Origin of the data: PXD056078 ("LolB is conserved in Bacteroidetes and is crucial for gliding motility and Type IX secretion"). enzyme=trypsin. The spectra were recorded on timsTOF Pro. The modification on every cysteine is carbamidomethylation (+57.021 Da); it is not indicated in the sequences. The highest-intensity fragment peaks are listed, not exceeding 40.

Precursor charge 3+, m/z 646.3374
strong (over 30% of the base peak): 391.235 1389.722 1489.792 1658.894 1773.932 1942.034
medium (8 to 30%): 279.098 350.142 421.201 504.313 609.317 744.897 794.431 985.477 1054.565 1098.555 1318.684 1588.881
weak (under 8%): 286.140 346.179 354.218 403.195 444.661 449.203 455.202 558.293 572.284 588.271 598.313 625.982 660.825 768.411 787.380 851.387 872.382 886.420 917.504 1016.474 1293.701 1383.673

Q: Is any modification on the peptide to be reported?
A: No modification to report.

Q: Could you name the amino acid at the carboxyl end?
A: That is lysine (K).

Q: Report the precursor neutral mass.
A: 1935.990 Da, from (m/z − 1.00728) × 3.

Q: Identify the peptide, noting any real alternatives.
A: YDAVVATYHDQGLIPFK
ID confidence: 0.99
Next best: none found

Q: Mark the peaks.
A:
* 279.098 = b2
* 286.140 = int. DAV
* 391.235 = y3
* 449.203 = b4
* 504.313 = y4
* 609.317 = y10(2+)
* 744.897 = y13(2+)
* 794.431 = y14(2+)
* 917.504 = y8
* 1054.565 = y9
* 1318.684 = y11
* 1389.722 = y12
* 1658.894 = y15
* 1773.932 = y16